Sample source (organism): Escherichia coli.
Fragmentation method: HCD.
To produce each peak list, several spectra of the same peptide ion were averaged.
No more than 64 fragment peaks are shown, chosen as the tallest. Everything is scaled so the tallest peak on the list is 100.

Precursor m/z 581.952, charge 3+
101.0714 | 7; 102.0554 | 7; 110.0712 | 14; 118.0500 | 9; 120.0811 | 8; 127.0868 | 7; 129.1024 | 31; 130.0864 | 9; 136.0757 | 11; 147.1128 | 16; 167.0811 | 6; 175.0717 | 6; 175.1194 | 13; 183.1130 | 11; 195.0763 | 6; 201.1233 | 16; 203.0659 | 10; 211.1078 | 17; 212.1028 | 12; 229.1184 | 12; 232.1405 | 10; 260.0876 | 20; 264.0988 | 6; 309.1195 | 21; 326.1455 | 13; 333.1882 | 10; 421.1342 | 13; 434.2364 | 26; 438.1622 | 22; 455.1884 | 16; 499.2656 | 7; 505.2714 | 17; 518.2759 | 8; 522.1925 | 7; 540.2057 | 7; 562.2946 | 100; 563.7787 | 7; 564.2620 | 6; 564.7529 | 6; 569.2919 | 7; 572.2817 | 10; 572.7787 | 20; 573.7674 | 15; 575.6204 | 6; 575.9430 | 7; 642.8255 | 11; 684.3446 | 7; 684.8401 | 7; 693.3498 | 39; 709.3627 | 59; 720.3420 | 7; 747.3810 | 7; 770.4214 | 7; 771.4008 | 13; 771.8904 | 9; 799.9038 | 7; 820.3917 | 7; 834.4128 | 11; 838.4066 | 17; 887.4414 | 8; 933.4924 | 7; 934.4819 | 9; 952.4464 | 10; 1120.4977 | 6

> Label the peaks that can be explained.
* 693.35 = y12++
* 129.10 = y1-H2O
* 260.09 = b3
* 147.11 = y1
* 110.07 = imm H
* 771.40 = y14++
* 642.83 = y11++
* 203.07 = b2
* 130.09 = y1-NH3
* 771.89 = y14++ M+1
* 118.05 = a1
* 120.08 = imm F
* 887.44 = b9-H2O
* 101.07 = imm Q
* 569.29 = y10++
* 499.27 = y4
* 799.90 = y15++
* 684.84 = y12-NH3++
* 684.34 = y12-H2O++
* 575.94 = p-H2O+++
* 175.07 = a2

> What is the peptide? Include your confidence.
#1 (+58.01)-SGGVTFAARPQDHSQK (99%)